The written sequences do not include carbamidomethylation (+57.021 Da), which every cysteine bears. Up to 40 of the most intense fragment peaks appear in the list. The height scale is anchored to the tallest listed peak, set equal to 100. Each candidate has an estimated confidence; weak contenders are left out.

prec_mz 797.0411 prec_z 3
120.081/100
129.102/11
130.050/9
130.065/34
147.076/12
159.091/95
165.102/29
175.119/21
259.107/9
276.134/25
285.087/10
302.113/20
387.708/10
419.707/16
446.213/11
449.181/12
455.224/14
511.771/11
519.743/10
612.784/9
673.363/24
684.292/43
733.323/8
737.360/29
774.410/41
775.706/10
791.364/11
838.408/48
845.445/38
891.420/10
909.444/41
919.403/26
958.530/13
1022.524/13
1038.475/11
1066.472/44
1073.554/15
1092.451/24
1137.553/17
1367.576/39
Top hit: FQGDREWFWDLATGTM(+15.99)KER
Match confidence: almost certain, 99%
Other possibilities: none close
PTMs: oxidation on M16; Molecular formula: C107H153N29O32S; Calculated monoisotopic mass: 2388.0957 Da; Explained intensity: 83%; Protein match: Hemopexin (HPX, P02790); Protein positions: 162-180; Observed mass: 2388.101 Da; Order not fixed by the main ion series: F1-Q2, G3-E6, G14-E18
Interpreted peaks: 120.08 -> imm F | 159.09 -> imm W | 175.12 -> y1 | 259.11 -> b2-NH3 | 276.13 -> b2 | 302.11 -> int WD | 387.71 -> y7-CH4SO 2+ | 419.71 -> y7 2+ | 449.18 -> int FWD | 455.22 -> y8 2+ | 511.77 -> y9 2+ | 673.36 -> y6-CH4SO | 684.29 -> b10 2+ | 733.32 -> b6 | 737.36 -> y6 | 774.41 -> y7-CH4SO | 775.71 -> precursor-CH4SO 3+ | 791.36 -> precursor-NH3 3+ | 838.41 -> y7 | 845.45 -> y8-CH4SO | 909.44 -> y8 | 919.40 -> b7 | 958.53 -> y9-CH4SO | 1022.52 -> y9 | 1038.48 -> a8 | 1066.47 -> b8 | 1073.55 -> y10-CH4SO | 1137.55 -> y10 | 1367.58 -> b10

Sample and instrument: The sample derives from Homo sapiens. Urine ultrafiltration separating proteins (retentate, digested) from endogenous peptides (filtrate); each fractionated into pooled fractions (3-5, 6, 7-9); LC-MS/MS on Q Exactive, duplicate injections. Fragmentation | HCD.